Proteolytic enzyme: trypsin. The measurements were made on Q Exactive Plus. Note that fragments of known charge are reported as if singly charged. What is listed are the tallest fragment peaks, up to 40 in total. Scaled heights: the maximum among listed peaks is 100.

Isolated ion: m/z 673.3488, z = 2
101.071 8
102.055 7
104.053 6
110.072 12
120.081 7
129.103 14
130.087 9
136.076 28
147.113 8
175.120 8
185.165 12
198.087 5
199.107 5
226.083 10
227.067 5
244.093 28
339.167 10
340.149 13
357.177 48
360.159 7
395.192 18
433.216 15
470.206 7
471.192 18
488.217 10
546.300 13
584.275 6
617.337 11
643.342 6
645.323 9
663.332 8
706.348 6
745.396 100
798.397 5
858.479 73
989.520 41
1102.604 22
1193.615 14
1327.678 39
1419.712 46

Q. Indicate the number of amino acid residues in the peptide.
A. A total of 13 residues.

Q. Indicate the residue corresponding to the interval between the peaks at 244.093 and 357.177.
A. With a residue mass of 113.084, leucine or isoleucine (L/I) matches the gap of 113.084.

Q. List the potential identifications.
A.
#1 QDLMLAGAISGNR (0.99)

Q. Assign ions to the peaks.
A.
* 175.120 = y1
* 433.216 = y4
* 546.300 = y5
* 617.337 = y6
* 745.396 = y8
* 858.479 = y9
* 989.520 = y10
* 1102.604 = y11
* 244.093 = b2
* 357.177 = b3
* 488.217 = b4
* 226.083 = b2-H2O
* 227.067 = b2-NH3
* 339.167 = b3-H2O
* 340.149 = b3-NH3
* 470.206 = b4-H2O
* 471.192 = b4-NH3
* 584.275 = b5-NH3
* 101.071 = a1
* 360.159 = internal DLM
* 104.053 = imm. M

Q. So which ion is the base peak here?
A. At m/z 745.396: y8, corresponding to the last 8 residues (AGAISGNR), charge 1+.